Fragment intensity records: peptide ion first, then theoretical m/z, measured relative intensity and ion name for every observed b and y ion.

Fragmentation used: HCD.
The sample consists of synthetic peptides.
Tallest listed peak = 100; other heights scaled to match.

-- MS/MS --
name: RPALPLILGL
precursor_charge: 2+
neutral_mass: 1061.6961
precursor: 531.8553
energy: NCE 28
[132.102,8] (y1)
[189.123,24] (y2)
[268.171,5] (b5(2+))
[302.207,14] (y3)
[324.713,4] (b6(2+))
[381.255,16] (b7(2+))
[415.292,1] (y4)
[437.797,13] (b8(2+))
[438.282,9] (b4)
[466.308,7] (b9(2+))
[625.428,2] (y6)
[648.419,45] (b6)
[761.503,100] (b7)
[874.587,29] (b8)
[931.609,13] (b9)

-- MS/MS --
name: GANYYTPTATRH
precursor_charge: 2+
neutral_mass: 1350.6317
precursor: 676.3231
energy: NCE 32
[129.066,7] (b2)
[156.077,5] (y1)
[243.109,36] (b3)
[341.685,6] (y6(2+))
[392.209,4] (y7(2+))
[406.172,14] (b4)
[413.226,5] (y3)
[484.263,4] (y4)
[569.235,4] (b5)
[585.310,3] (y5)
[612.294,2] (y10(2+))
[670.283,4] (b6)
[682.363,100] (y6)
[783.411,71] (y7)
[946.474,60] (y8)
[1109.537,13] (y9)
[1196.569,3] (b11)

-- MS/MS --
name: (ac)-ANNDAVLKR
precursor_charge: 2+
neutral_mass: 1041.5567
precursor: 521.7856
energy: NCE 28
[175.119,45] (y1)
[228.098,26] (b2)
[293.705,9] (y5(2+))
[303.214,26] (y2)
[342.141,10] (b3)
[351.219,7] (y6(2+))
[408.240,33] (y7(2+))
[416.298,56] (y3)
[457.168,31] (b4)
[465.262,100] (y8(2+))
[515.366,47] (y4)
[528.205,32] (b5)
[586.404,81] (y5)
[627.273,11] (b6)
[701.430,57] (y6)
[740.357,1] (b7)
[815.473,38] (y7)
[929.516,10] (y8)

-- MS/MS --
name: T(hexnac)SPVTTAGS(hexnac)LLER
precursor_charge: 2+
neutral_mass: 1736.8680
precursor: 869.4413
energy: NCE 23
[175.119,7] (y1)
[304.162,5] (y2)
[392.166,3] (b2)
[417.246,7] (y3)
[530.330,4] (y4)
[673.862,100] (y11(2+))
[948.500,5] (y7)
[1049.547,5] (y8)
[1150.595,9] (y9)
[1346.716,30] (y11)

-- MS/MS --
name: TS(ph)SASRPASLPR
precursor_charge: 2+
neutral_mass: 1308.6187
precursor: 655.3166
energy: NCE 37
[175.119,19] (y1)
[272.172,17] (y2)
[320.692,4] (y6(2+))
[385.256,4] (y3)
[398.743,3] (y7(2+))
[442.259,4] (y8(2+))
[472.288,4] (y4)
[477.778,6] (y9(2+))
[521.294,17] (y10(2+))
[543.325,4] (y5)
[640.378,100] (y6)

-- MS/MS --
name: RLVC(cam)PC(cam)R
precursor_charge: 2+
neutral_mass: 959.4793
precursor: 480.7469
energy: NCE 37
[175.119,91] (y1)
[265.149,7] (b4(2+))
[270.192,5] (b2)
[335.150,4] (y2)
[369.261,43] (b3)
[432.202,38] (y3)
[529.292,100] (b4)
[592.233,45] (y4)
[691.301,66] (y5)
[786.375,23] (b6)
[804.385,92] (y6)

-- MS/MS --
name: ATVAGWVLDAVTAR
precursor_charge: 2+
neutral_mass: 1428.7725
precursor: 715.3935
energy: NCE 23
[173.092,6] (b2)
[175.119,6] (y1)
[246.156,7] (y2)
[272.160,20] (b3)
[343.198,35] (b4)
[347.204,26] (y3)
[400.219,13] (b5)
[446.272,11] (y4)
[515.788,4] (y9(2+))
[517.309,15] (y5)
[544.298,1] (y10(2+))
[579.817,24] (y11(2+))
[586.298,28] (b6)
[629.351,27] (y12(2+))
[632.336,48] (y6)
[679.875,3] (y13(2+))
[685.367,22] (b7)
[745.420,100] (y7)
[798.451,6] (b8)
[844.489,92] (y8)
[913.478,5] (b9)
[984.515,3] (b10)
[1030.568,40] (y9)
[1083.583,4] (b11)
[1087.589,83] (y10)
[1158.627,36] (y11)
[1184.631,2] (b12)
[1257.695,4] (y12)

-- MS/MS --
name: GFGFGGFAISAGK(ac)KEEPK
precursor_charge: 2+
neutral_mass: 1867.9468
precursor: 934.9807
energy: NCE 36
[147.113,22] (y1)
[205.097,43] (b2)
[244.166,61] (y2)
[262.119,72] (b3)
[466.208,5] (b5)
[502.251,14] (y4)
[523.230,7] (b6)
[630.346,28] (y5)
[800.451,14] (y6)
[857.473,44] (y7)
[928.510,31] (y8)
[1015.542,100] (y9)
[1128.626,44] (y10)
[1199.663,43] (y11)
[1346.731,16] (y12)
[1403.753,6] (y13)
[1460.774,22] (y14)

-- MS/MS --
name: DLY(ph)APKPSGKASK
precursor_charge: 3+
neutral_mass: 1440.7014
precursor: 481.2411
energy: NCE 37
[147.113,10] (y1)
[229.118,11] (b2)
[234.145,13] (y2)
[305.182,10] (y3)
[337.695,9] (y7(2+))
[401.743,4] (y8(2+))
[433.277,2] (y4)
[450.269,12] (y9(2+))
[472.148,10] (b3)
[485.788,9] (y10(2+))
[490.298,7] (y5)
[543.185,2] (b4)
[577.330,16] (y6)
[607.302,18] (y11(2+))
[663.844,1] (y12(2+))
[674.383,100] (y7)
[802.478,8] (y8)
[899.531,8] (y9)

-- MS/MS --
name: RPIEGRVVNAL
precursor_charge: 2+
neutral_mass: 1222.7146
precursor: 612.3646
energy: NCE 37
[132.102,10] (y1)
[203.139,10] (y2)
[355.209,20] (b6(2+))
[496.288,15] (b4)
[511.299,15] (b9(2+))
[534.314,10] (y10(2+))
[546.817,20] (b10(2+))
[553.309,5] (b5)
[728.441,30] (y7)
[857.484,20] (y8)
[970.568,20] (y9)
[1067.621,100] (y10)